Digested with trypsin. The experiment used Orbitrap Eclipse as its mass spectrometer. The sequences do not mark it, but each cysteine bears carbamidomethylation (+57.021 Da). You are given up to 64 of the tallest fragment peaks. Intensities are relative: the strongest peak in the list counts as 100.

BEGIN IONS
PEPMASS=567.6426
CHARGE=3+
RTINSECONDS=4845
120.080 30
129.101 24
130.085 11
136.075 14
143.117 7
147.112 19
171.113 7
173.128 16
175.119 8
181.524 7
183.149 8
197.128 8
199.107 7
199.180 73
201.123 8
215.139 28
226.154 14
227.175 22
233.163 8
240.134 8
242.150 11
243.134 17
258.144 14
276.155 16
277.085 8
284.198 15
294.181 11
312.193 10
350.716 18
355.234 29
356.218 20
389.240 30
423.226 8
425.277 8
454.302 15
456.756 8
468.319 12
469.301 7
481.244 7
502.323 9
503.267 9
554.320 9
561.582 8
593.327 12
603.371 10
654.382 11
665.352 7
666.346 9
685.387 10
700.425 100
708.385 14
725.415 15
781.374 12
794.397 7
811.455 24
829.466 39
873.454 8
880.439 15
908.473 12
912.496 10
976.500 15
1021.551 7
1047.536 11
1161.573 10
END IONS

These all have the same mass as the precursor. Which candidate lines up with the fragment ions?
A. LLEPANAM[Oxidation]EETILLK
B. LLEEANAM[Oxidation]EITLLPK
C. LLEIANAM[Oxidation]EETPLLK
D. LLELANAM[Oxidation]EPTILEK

Selected: D, LLELANAM[Oxidation]EPTILEK. b and y ions matched in the spectrum: 3 for A, 3 for B, 12 for C and 16 for D.

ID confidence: 0.99
Fragment ions:
- y1-H2O, 129.101
- y1-NH3, 130.085
- y1, 147.112
- int(PT-CO), 171.113
- int(TI-H2O), 197.128
- int(PT), 199.107
- a2, 199.180
- int(TI), 215.139
- b2, 227.175
- int(LE), 243.134
- y2-H2O, 258.144
- y2, 276.155
- int(M[Oxidation]E), 277.085
- int(PTI-H2O), 294.181
- int(PTI), 312.193
- y6++, 350.716
- b3, 356.218
- y3, 389.240
- int(PTIL), 425.277
- b4, 469.301
- y4, 502.323
- int(PTILE), 554.320
- y5, 603.371
- b6, 654.382
- y6, 700.425
- b7-NH3, 708.385
- b7, 725.415
- y7-H2O, 811.455
- y7, 829.466
- y8, 976.500
- y9, 1047.536
- y10, 1161.573